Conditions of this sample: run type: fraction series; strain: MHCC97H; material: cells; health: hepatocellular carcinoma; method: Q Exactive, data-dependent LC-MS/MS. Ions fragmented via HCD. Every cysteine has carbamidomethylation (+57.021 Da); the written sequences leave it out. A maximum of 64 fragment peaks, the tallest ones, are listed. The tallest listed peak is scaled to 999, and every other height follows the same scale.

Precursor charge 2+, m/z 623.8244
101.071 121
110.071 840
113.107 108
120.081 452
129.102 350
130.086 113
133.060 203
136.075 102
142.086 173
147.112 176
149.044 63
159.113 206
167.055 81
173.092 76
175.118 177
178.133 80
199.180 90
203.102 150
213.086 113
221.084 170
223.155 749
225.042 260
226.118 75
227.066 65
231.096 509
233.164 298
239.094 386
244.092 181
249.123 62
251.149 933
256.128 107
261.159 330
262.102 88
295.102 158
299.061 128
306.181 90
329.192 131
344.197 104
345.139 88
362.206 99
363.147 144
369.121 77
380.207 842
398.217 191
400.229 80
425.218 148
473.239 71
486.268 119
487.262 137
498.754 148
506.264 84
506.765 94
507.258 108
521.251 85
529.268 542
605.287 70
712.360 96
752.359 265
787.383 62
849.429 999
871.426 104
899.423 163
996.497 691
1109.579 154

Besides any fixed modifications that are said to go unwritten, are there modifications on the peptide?
None to report.

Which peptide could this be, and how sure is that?
HLFPQHSAPGR
Chance of being right: 99%

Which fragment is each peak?
101.071 immonium Q, 110.071 immonium H, 120.081 immonium F, 175.118 y1, 223.155 a2, 226.118 int(PQ), 233.164 int(LF-CO), 251.149 b2, 256.128 int(SAP), 261.159 int(LF), 329.192 y3, 380.207 b3-H2O, 398.217 b3, 400.229 y4, 425.218 y8²⁺, 486.268 int(LFPQ), 487.262 y5, 498.754 y9²⁺, 849.429 y8, 996.497 y9, 1109.579 y10